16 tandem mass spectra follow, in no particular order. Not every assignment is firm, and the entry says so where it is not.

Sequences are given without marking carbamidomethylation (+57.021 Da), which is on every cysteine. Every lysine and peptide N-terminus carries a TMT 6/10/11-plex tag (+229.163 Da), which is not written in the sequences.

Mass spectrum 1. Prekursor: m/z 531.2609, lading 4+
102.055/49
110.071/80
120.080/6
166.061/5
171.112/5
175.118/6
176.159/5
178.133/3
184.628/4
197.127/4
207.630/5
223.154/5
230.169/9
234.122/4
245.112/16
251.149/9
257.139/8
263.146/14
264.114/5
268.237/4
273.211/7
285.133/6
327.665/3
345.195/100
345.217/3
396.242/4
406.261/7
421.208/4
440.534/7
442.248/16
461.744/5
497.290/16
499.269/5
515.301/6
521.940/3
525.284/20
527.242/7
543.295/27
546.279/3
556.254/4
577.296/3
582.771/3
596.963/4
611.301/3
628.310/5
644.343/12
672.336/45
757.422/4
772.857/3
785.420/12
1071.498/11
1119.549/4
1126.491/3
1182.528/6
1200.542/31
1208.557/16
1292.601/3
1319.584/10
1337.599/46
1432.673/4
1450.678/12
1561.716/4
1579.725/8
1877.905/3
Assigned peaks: 102.055 immonium E, 110.071 immonium H, 120.080 immonium F, 171.112 VA internal, 223.154 LH-CO internal, 230.169 whole tag, 245.112 y2, 251.149 LH internal, 257.139 HF-CO internal, 285.133 HF internal, 345.195 b1, 442.248 b2, 461.744 b6^2+, 515.301 a3, 525.284 b3-H2O, 543.295 b3, 644.343 a4, 672.336 b4, 757.422 a5, 785.420 b5, 1182.528 y11-H2O, 1200.542 y11, 1319.584 y12-H2O, 1337.599 y12, 1432.673 y13-H2O, 1450.678 y13, 1561.716 y14-H2O, 1579.725 y14, 1877.905 b15
Candidates, best first: {"DPTELHFTVVALAESPE + a calcium ion in place of two protons (+37.947 Da) (site open)": "toss-up, 40%"}

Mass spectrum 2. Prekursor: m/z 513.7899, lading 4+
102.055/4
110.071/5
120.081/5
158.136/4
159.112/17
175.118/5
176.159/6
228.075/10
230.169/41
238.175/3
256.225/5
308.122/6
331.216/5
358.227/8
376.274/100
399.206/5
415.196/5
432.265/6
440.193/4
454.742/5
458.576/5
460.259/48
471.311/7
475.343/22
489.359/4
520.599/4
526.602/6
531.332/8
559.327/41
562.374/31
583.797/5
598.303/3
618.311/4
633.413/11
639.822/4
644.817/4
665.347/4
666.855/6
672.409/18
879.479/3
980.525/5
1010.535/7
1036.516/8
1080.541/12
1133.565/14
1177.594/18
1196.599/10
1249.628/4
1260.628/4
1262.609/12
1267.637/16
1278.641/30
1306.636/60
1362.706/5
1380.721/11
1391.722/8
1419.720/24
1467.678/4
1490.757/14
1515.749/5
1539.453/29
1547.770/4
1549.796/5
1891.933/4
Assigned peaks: 102.055 immonium E, 230.169 whole tag, 238.175 y2^2+, 331.216 b1, 376.274 y1, 432.265 a2, 460.259 b2, 475.343 y2, 531.332 a3, 559.327 b3, 562.374 y3, 633.413 y4, 672.409 b4, 1080.541 b8, 1177.594 b9, 1196.599 y9, 1249.628 y10-H2O, 1267.637 y10, 1278.641 a10, 1306.636 b10, 1362.706 y11-H2O, 1380.721 y11, 1391.722 a11, 1419.720 b11, 1490.757 b12
Candidates, best first: {"TEVILAGEPELASVK with a potassium ion in place of a proton (+37.956 Da) (unlocalised)": "very likely, 90%"}
Taxon: Nematostella vectensis

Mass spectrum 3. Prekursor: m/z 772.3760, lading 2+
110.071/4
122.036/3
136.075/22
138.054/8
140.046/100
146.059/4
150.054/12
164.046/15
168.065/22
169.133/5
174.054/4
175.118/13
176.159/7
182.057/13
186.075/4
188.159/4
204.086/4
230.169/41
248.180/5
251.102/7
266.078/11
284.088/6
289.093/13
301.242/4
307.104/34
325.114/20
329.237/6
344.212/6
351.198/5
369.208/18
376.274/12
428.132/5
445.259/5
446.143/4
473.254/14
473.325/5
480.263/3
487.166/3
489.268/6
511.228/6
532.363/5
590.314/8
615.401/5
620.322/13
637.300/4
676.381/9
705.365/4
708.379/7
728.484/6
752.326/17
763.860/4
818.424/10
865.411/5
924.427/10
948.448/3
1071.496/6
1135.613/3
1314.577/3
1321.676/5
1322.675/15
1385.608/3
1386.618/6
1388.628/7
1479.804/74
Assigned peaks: 136.075 immonium Y, 175.118 y1, 230.169 whole tag, 344.212 b1, 445.259 a2, 473.254 b2, 511.228 y3-NH3, 620.322 b3, 763.860 prec-NH3^2+, 924.427 y7, 1071.496 y8
Candidates, best first: {"NEFPGNQW(kyn)YR": "toss-up, 40%"}

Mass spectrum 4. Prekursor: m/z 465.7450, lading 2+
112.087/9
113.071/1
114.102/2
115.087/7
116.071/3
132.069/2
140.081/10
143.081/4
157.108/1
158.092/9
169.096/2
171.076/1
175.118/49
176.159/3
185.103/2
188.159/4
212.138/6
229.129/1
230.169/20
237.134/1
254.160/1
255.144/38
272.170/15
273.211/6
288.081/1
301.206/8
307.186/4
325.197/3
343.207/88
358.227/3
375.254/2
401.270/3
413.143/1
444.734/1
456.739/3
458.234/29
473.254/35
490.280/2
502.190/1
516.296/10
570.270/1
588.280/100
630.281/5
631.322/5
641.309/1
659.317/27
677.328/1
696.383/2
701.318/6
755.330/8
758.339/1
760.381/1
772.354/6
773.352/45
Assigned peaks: 112.087 immonium R-NH3, 157.108 y1-H2O, 158.092 y1-NH3, 169.096 AP internal, 175.118 y1, 230.169 whole tag, 254.160 y2-H2O, 255.144 y2-NH3, 272.170 y2, 273.211 a1, 288.081 GDD internal, 301.206 b1, 325.197 y3-H2O, 343.207 y3, 358.227 b2, 456.739 prec-H2O^2+, 458.234 y4, 473.254 b3, 570.270 b4-H2O, 588.280 b4, 630.281 y6, 631.322 a5, 641.309 b5-H2O, 659.317 b5
Candidates, best first: {"AGDDAPR": "near certain, 99%"}
Backbone bonds with an ion: 6 of 6

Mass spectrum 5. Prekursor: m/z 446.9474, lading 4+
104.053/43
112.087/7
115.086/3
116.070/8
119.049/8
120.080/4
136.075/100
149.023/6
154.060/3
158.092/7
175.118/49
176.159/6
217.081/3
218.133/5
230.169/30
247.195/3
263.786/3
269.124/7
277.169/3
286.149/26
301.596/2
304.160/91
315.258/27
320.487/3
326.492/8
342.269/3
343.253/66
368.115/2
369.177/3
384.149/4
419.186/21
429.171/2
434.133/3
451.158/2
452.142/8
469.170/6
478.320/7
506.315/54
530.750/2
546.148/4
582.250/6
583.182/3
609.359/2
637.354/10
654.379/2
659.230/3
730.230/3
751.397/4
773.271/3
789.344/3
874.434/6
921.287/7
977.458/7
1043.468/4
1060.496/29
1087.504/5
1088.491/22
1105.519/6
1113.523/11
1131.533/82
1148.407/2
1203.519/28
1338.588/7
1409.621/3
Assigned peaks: 104.053 immonium M, 112.087 immonium R-NH3, 136.075 immonium Y, 158.092 y1-NH3, 175.118 y1, 230.169 whole tag, 286.149 y2-H2O, 304.160 y2, 315.258 a1, 343.253 b1, 419.186 y3, 452.142 y7-H2O^2+, 478.320 a2, 506.315 b2, 582.250 y4, 609.359 a3, 637.354 b3, 751.397 b4, 921.287 y7, 1060.496 a7, 1088.491 b7, 1148.407 y9, 1203.519 b8
Candidates, best first: {"IYMNLGEDYDER, carrying a calcium ion in place of two protons (+37.947 Da) at an undetermined site": "very likely, 90%"}
Taxon: Nematostella vectensis

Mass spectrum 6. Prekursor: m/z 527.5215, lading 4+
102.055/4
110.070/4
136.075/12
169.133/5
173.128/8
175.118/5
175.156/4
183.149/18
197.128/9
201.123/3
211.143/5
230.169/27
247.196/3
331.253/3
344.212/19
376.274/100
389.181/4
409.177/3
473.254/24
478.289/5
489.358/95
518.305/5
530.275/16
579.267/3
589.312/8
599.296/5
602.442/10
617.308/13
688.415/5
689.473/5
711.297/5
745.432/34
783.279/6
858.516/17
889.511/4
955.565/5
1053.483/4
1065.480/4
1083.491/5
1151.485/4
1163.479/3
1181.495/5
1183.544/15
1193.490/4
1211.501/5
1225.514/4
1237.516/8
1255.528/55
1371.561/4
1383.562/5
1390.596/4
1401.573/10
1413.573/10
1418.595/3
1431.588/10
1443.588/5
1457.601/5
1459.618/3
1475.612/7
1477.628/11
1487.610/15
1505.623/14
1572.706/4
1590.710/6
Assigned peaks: 102.055 immonium E, 136.075 immonium Y, 173.128 SL-CO internal, 201.123 SL internal, 230.169 whole tag, 344.212 b1, 376.274 y1, 473.254 b2, 489.358 y2, 530.275 b3, 589.312 a4, 599.296 b4-H2O, 602.442 y3, 617.308 b4, 689.473 y4, 1237.516 b10-H2O, 1255.528 b10, 1390.596 a11, 1401.573 b11-NH3, 1418.595 b11, 1477.628 a12, 1487.610 b12-H2O, 1505.623 b12
Candidates, best first: {"NEGSPSLTSDYSILK, carrying a calcium ion in place of two protons (+37.947 Da) at an undetermined site": "very likely, 90%"}
Taxon: Nematostella vectensis

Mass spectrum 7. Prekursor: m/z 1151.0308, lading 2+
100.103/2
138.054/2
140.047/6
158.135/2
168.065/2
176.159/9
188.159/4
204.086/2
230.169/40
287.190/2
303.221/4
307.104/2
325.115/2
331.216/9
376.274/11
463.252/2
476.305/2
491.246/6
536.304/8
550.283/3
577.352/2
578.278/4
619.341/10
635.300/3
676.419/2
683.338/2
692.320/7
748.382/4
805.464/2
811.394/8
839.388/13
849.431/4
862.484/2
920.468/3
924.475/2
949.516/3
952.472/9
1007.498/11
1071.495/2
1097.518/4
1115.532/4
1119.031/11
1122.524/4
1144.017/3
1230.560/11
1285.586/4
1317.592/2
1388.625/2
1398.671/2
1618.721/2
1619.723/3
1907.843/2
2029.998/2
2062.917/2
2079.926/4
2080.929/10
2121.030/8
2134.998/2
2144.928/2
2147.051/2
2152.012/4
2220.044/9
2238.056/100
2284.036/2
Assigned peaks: 230.169 whole tag, 303.221 a1, 331.216 b1, 376.274 y1, 463.252 a2, 491.246 b2, 536.304 y2, 550.283 a3, 578.278 b3, 619.341 y3-CH4SO, 635.300 b4, 683.338 y3, 692.320 b5, 748.382 y4-CH4SO, 811.394 a6, 839.388 b6, 849.431 y5-CH4SO, 920.468 y6-CH4SO, 924.475 a7, 952.472 b7, 1007.498 y7-CH4SO, 1071.495 y7, 1097.518 b8-H2O, 1115.532 b8, 1119.031 prec-CH4SO^2+, 1122.524 y8-CH4SO, 1230.560 b9, 1285.586 y9-CH4SO, 1317.592 b10, 1388.625 b11, 1398.671 y10-CH4SO, 1618.721 b13
Candidates, best first: {"TCSGGFIYDSATEM(ox)CK": "near certain, 99%"}
Backbone bonds with an ion: 14 of 15; Taxon: Nematostella vectensis

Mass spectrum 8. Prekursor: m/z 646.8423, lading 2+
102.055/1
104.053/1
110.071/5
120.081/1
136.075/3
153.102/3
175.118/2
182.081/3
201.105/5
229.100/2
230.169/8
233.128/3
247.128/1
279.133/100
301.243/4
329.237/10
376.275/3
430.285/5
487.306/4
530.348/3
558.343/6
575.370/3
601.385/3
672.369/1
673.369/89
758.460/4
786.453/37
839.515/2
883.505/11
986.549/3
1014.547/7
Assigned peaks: 104.053 immonium M, 136.075 immonium Y, 182.081 y1, 201.105 PM-CO internal, 229.100 PM internal, 230.169 whole tag, 279.133 y2, 301.243 a1, 329.237 b1, 430.285 b2, 487.306 b3, 530.348 a4, 558.343 b4, 673.369 b5, 758.460 a6, 786.453 b6, 883.505 b7, 986.549 a8, 1014.547 b8
Candidates, best first: {"VTGADIPMPY": "near certain, 99%"}
Backbone bonds with an ion: 9 of 9; Taxon: Nematostella vectensis

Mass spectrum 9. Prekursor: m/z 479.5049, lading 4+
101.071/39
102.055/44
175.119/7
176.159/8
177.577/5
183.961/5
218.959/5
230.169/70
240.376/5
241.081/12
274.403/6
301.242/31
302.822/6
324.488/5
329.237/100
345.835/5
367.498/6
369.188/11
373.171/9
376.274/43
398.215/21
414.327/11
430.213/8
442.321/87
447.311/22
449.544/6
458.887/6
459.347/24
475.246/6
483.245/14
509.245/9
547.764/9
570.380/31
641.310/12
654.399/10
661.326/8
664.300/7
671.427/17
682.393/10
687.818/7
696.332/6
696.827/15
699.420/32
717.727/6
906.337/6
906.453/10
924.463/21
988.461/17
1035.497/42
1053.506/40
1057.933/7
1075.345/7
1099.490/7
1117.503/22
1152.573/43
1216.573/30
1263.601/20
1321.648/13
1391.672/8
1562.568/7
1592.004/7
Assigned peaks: no ion series assigned
Candidates, best first: unassigned

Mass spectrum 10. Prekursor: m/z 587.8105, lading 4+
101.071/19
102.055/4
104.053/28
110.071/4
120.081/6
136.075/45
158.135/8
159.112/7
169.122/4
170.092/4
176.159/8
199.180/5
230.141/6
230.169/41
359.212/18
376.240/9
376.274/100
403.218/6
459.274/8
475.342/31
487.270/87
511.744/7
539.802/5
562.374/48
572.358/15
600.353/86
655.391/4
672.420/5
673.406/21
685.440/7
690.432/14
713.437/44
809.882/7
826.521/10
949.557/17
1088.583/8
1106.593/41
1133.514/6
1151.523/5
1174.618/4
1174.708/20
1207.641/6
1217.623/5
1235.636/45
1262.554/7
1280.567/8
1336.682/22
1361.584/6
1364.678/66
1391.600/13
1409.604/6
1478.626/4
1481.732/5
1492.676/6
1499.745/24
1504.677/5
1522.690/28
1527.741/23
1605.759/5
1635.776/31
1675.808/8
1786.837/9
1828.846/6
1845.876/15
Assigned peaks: 101.071 immonium Q, 102.055 immonium E, 104.053 immonium M, 136.075 immonium Y, 230.169 whole tag, 359.212 b1, 376.274 y1, 459.274 a2, 475.342 y2, 487.270 b2, 562.374 y3, 572.358 a3, 600.353 b3, 672.420 y4-H2O, 673.406 y4-NH3, 685.440 a4, 690.432 y4, 713.437 b4, 809.882 y11-NH3^2+, 826.521 b5, 1088.583 b7-H2O, 1106.593 b7, 1207.641 a8, 1217.623 b8-H2O, 1235.636 b8, 1364.678 b9, 1391.600 y9-H2O, 1409.604 y9, 1499.745 a10, 1504.677 y10-H2O, 1522.690 y10, 1527.741 b10, 1635.776 y11, 1786.837 b12
Candidates, best first: {"EQLLLLEEEYMQSVK with a potassium ion in place of a proton (+37.956 Da); the site is not settled": "very likely, 90%"}
Taxon: Nematostella vectensis

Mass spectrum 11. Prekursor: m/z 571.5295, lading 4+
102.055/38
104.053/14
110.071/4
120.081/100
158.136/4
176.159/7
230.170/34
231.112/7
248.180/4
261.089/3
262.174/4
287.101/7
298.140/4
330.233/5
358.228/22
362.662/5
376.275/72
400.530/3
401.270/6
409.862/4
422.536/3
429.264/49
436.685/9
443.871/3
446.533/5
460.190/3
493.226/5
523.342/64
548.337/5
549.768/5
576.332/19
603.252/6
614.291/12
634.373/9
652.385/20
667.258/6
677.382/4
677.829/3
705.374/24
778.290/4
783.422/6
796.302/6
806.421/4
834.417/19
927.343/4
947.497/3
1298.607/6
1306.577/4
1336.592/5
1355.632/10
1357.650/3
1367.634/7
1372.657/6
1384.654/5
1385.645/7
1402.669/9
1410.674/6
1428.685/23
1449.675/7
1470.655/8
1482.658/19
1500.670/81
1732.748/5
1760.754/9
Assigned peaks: 102.055 immonium E, 104.053 immonium M, 120.081 immonium F, 230.170 whole tag, 261.089 ME internal, 262.174 y2^2+, 330.233 a1, 358.228 b1, 376.275 y1, 401.270 a2, 429.264 b2, 523.342 y2, 548.337 a3, 576.332 b3, 603.252 y8-H2O^2+, 634.373 y3-H2O, 652.385 y3, 677.382 a4, 705.374 b4, 783.422 y4, 806.421 a5, 834.417 b5, 947.497 b6, 1298.607 b9, 1336.592 y9, 1357.650 a10, 1367.634 b10-H2O, 1385.645 b10, 1449.675 y10, 1482.658 b11-H2O, 1500.670 b11, 1732.748 a13, 1760.754 b13
Candidates, best first: {"QAFEELLEASDMEFK + a calcium ion in place of two protons (+37.947 Da) (site open)": "very likely, 90%"}
Taxon: Nematostella vectensis

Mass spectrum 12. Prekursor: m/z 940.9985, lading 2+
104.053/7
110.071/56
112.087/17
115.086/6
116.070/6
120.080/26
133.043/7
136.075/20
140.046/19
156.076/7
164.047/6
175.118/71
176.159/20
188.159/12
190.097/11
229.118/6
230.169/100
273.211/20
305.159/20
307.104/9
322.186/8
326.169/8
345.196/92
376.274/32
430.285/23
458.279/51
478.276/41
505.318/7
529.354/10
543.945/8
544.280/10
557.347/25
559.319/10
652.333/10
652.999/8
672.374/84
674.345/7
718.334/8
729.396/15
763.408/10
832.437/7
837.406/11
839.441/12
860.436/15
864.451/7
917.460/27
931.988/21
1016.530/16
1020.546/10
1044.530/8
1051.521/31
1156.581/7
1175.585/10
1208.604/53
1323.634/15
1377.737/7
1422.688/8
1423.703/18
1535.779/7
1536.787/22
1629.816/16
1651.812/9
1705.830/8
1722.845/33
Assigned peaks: 104.053 immonium M, 112.087 immonium R-NH3, 120.080 immonium F, 175.118 y1, 229.118 VE internal, 230.169 whole tag, 305.159 y2-NH3, 322.186 y2, 345.196 b1, 430.285 a2, 458.279 b2, 478.276 y4, 529.354 a3, 557.347 b3, 672.374 b4, 729.396 b5, 763.408 y7, 832.437 a6, 860.436 b6, 864.451 y8, 917.460 b7, 1016.530 b8, 1020.546 y10, 1156.581 b10-H2O, 1208.604 y12, 1323.634 y13, 1422.688 y14, 1535.779 y15, 1536.787 y15 13C
Candidates, best first: {"DLVDGMGVTGVEGVFR with an M+1 precursor": "near certain, 99%"}
Backbone bonds with an ion: 12 of 15; Taxon: Nematostella vectensis

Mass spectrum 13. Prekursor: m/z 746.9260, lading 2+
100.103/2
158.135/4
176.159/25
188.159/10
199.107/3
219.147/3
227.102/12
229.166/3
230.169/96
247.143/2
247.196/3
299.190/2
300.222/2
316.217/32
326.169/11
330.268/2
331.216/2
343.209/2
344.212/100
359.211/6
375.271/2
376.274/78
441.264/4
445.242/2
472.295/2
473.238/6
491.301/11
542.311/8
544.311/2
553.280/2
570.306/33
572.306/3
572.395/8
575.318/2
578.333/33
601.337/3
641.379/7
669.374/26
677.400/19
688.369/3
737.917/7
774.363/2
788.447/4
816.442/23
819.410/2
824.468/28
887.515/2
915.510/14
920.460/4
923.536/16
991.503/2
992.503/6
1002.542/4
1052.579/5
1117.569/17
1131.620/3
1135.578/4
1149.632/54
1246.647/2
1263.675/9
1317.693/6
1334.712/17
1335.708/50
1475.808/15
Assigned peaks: 230.169 whole tag, 331.216 a1, 359.211 b1, 376.274 y1, 472.295 b2, 572.395 y3, 601.337 b3, 688.369 b4, 737.917 prec-NH3^2+, 819.410 b5, 920.460 b6, 1002.542 y7-H2O
Candidates, best first: {"ELESMTPVK with an M+1 precursor": "likely, 80%"}

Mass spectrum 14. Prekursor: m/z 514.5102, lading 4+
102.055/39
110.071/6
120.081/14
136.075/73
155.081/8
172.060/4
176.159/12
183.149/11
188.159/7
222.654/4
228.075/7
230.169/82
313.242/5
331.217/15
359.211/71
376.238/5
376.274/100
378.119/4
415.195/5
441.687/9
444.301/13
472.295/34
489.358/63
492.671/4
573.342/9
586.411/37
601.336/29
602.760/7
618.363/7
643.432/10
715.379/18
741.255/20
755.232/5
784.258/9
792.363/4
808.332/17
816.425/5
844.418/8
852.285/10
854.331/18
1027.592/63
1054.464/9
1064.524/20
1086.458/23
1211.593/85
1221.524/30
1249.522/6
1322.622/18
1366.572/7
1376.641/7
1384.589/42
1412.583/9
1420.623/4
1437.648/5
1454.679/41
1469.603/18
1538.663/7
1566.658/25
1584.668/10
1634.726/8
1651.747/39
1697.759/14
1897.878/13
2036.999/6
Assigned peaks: no ion series assigned
Candidates, best first: no confident match

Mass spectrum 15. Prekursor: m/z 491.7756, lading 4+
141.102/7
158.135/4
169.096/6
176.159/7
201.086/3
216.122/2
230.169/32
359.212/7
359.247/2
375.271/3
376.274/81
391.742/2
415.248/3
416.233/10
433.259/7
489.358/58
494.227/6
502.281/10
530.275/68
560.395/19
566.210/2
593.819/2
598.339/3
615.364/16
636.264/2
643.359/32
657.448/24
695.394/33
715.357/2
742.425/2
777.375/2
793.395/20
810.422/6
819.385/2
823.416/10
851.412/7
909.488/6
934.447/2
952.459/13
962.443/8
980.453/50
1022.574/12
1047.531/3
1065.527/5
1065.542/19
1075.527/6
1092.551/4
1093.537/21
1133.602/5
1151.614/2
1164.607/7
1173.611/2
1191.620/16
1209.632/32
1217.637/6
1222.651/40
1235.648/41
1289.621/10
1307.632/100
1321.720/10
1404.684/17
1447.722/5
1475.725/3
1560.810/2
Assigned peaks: 141.102 PA-CO internal, 169.096 PA internal, 201.086 AE internal, 230.169 whole tag, 359.212 b1, 359.247 y1-NH3, 376.274 y1, 416.233 b2, 489.358 y2, 502.281 a3, 530.275 b3, 560.395 y3, 615.364 a4, 643.359 b4, 657.448 y4, 742.425 b5, 793.395 y5-NH3, 810.422 y5, 909.488 y6, 1022.574 y7, 1133.602 y8-H2O, 1151.614 y8, 1222.651 y9, 1289.621 b10-H2O, 1307.632 b10, 1321.720 y10, 1404.684 b11, 1447.722 a12, 1475.725 b12
Candidates, best first: {"EGNLVAEIVDPALK and a calcium ion in place of two protons (+37.947 Da), position not fixed by the fragments": "very likely, 90%"}
Taxon: Nematostella vectensis

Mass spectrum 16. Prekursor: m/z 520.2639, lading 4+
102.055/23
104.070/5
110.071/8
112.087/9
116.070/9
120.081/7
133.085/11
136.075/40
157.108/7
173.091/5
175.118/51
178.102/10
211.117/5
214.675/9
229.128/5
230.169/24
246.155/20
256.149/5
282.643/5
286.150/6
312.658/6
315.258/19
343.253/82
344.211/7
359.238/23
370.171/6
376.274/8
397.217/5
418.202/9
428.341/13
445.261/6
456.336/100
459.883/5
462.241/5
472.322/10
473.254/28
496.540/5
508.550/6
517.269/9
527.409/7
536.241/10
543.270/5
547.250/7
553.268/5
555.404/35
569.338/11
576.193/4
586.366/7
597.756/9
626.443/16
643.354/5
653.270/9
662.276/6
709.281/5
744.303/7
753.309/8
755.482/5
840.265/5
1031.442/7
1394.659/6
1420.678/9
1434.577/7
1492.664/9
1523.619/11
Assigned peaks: 102.055 immonium E, 112.087 immonium R-NH3, 136.075 immonium Y, 157.108 y1-H2O, 175.118 y1, 229.128 y2-NH3, 230.169 whole tag, 246.155 y2, 315.258 a1, 343.253 b1, 359.238 y3, 370.171 y6^2+, 428.341 a2, 456.336 b2, 472.322 y4, 527.409 a3, 555.404 b3, 569.338 y5-NH3, 586.366 y5, 597.756 y9^2+, 626.443 b4, 653.270 y10-H2O^2+, 662.276 y10^2+, 753.309 y12-H2O^2+, 755.482 b5, 1031.442 y8, 1434.577 y11-H2O, 1492.664 b10, 1523.619 y12
Candidates, best first: {"LIVAEEYYEDNLLAR plus a calcium ion in place of two protons (+37.947 Da), site not determined": "very likely, 90%"}
Taxon: Nematostella vectensis

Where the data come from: The sample derives from Nematostella vectensis. Enzymatic digestion was performed using trypsin. Instrument | Q Exactive.